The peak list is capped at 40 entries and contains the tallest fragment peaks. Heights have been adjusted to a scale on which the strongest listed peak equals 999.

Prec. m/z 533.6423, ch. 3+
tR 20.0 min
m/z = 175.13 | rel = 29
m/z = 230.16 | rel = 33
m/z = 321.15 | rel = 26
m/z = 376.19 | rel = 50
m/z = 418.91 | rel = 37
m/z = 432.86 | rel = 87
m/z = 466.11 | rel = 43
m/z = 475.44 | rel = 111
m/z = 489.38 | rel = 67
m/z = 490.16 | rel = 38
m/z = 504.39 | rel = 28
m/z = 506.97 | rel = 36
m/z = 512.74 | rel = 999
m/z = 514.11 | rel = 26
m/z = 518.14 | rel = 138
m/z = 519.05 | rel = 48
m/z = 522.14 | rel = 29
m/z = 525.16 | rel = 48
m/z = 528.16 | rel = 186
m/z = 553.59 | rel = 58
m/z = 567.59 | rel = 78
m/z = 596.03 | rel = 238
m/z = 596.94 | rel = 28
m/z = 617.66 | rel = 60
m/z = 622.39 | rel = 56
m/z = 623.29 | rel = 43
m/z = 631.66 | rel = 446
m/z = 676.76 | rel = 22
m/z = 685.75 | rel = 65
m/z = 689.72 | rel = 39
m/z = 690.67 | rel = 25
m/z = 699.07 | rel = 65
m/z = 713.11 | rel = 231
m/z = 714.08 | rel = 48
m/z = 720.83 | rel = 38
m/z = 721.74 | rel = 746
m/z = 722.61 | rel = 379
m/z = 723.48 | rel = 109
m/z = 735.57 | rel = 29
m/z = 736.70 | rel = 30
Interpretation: [+229.1629]-K[+229.1629]M[+31.9898]NLGVGAYR, probable, 90%
Mods: a TMT 6/10/11-plex tag on the N-terminus, a TMT 6/10/11-plex tag on K1 and dioxidation on M2 | Elemental formula: C64[13C]8H121N17[15N]2O19S | Theoretical neutral mass: 1597.9016 Da | Matched intensity: 28% | Backbone bonds with an ion: 7 of 9 | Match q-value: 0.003 | Protein's organism: Homo sapiens
Assignments: 175.13 (y1) | 321.15 (y2-17) | 432.86 (b3^2+) | 466.11 (y4) | 506.97 (y9^2+) | 518.14 (b5^2+) | 567.59 (b6^2+) | 596.03 (b7^2+) | 631.66 (b8^2+) | 713.11 (b9^2+) | 735.57 (y7)

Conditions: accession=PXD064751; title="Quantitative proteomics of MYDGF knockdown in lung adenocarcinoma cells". The origin of the sample is Homo sapiens. Digested with trypsin. The mass spectrometer used was Orbitrap Fusion Lumos, with CID as the fragmentation method. Fragment tolerance: 0.5 m/z.